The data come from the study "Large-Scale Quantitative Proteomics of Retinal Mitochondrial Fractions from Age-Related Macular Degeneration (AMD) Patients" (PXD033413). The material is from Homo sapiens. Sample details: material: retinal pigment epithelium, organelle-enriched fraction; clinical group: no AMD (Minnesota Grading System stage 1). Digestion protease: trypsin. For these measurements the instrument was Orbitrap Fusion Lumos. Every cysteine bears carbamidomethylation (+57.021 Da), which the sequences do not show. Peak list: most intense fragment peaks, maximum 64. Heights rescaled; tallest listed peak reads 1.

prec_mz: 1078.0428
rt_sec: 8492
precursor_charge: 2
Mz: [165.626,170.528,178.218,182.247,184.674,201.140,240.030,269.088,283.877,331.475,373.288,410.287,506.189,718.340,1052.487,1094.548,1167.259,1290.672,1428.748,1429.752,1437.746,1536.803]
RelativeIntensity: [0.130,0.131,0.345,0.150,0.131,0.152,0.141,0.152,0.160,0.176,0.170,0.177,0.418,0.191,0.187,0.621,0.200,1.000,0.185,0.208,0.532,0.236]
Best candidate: TM[+15.9949]EQIVFPVPSICEFLTK 90%
Mods: oxidation on M2
Calculated mass: 2154.0741 Da
Intensity explained: 52%
Bond coverage: 5 of 17
Source protein: Inositol 1,4,5-trisphosphate-gated calcium channel ITPR1 (ITPR1, Q14643)
Protein positions: 2212-2229
Observed mass: 2154.071 Da
Peak assignments: 1094.55 y9 | 1290.67 y11 +PV | 1437.75 y12 +F | 1536.80 y13 +V | 506.19 b4 | 718.34 b6 +IV